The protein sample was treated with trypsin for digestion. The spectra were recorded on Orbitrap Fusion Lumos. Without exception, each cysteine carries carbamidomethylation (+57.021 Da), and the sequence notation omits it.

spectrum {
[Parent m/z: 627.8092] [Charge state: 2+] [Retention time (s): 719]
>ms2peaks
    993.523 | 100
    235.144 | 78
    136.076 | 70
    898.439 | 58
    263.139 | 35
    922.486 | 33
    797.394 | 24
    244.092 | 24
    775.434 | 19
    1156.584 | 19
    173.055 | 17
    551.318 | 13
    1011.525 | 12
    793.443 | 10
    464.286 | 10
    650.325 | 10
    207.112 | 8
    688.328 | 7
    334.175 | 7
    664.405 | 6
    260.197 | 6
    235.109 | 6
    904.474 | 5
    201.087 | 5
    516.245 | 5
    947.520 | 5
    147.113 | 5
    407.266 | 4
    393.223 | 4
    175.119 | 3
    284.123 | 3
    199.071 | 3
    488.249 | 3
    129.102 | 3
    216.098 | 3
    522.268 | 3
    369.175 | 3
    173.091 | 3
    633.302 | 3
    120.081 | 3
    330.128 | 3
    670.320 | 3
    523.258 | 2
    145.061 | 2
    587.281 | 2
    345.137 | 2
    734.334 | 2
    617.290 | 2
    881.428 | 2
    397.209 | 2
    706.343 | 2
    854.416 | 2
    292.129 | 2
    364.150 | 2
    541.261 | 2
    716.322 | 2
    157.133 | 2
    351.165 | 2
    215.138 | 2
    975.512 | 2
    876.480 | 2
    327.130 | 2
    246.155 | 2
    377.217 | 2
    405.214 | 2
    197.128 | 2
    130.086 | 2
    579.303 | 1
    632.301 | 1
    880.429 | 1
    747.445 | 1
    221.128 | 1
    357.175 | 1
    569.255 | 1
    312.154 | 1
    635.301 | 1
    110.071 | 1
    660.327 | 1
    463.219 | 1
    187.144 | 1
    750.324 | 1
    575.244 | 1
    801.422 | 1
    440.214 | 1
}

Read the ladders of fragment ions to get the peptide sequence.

Precursor (2+) at m/z 627.8092: neutral mass 1253.604 Da.

Reading the y ions from the C-terminus, with water plus a proton (19.018) as the start:
y1 175.119: +156.101 = R
y2 246.155: +71.036 = A
y3 393.223: +147.068 = F
y4 522.268: +129.045 = E
y5 650.325: +128.057 = Q
y6 797.394: +147.069 = F
y7 898.439: +101.045 = T
y8 1011.525: +113.086 = L/I
Spacing between the final y ion and MH+: 243.09 = a gap that could be D + Q, or E + N, or G + W

b series, read from the N-terminus, starting from a proton (1.007):
b2 173.055: +172.048 = a gap that could be D + G
b3 244.092: +71.037 = A
b4 357.175: +113.083 = L/I

Result: [172.048]ALTFQEFAR, incomplete where a mass is shown. I and L are not distinguished.

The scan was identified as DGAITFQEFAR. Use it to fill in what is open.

DG accounts for the 172.048 gap (calc. 172.048).
Its calculated mass is 1253.604 Da, and the precursor gives 1253.604.

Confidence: very strong
Marked peaks: 175.119 -> y1+ | 246.155 -> y2+ | 393.223 -> y3+ | 522.268 -> y4+ | 650.325 -> y5+ | 797.394 -> y6+ | 898.439 -> y7+ | 1011.525 -> y8+ | 173.055 -> b2+ | 244.092 -> b3+ | 357.175 -> b4+ | 633.302 -> y5-NH3+ | 880.429 -> y7-H2O+ | 993.523 -> y8-H2O+ | 440.214 -> b5-H2O+ | 587.281 -> b6-H2O+ | 716.322 -> b7-NH3+ | 145.061 -> a2+ | 216.098 -> a3+ | 120.081 -> imm. F